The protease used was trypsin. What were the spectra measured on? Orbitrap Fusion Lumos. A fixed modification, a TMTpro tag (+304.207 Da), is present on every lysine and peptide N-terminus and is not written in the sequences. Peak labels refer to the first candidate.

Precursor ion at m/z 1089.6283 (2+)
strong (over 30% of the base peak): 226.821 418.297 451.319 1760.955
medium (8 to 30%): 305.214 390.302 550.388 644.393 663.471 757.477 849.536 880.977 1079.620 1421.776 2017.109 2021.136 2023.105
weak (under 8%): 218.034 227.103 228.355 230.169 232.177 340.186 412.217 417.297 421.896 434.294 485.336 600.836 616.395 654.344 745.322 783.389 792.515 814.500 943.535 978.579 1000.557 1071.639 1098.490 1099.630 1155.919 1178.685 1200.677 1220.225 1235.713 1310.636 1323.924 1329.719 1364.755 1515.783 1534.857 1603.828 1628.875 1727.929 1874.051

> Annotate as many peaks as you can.
y1 +K (451.319), y2 +V (550.388), y3 +L (663.471), y4 +E (792.515), y5 +G (849.536), y6 +E (978.579), y7 +T (1079.620), y8 +V (1178.685), y9 +G (1235.713), y10 +E (1364.755), y11 +G (1421.776), y12 +L (1534.857), y14 +PE (1760.955), y14++ (880.977), b1 +L (418.297), b3 +PE (644.393), b4 +L (757.477), b5 +G (814.500), b6 +E (943.535), b7 +G (1000.557), b8 +V (1099.630), b9 +T (1200.677), b10 +E (1329.719), b12 +GE (1515.783), b13 +L (1628.875), b14 +V (1727.929), y1-NH3 (434.294), a1 (390.302), a3 (616.395), a8 (1071.639), int. PE (227.103), int. PEL (340.186), tag ion (305.214)

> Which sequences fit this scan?
LPELGEGVTEGELVK (very strong)

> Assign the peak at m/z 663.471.
At m/z 663.471 the ion is y3, which denotes the last 3 residues (LVK), charge 1+.

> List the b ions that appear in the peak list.
b1, b3, b4, b5, b6, b7, b8, b9, b10, b12, b13 and b14.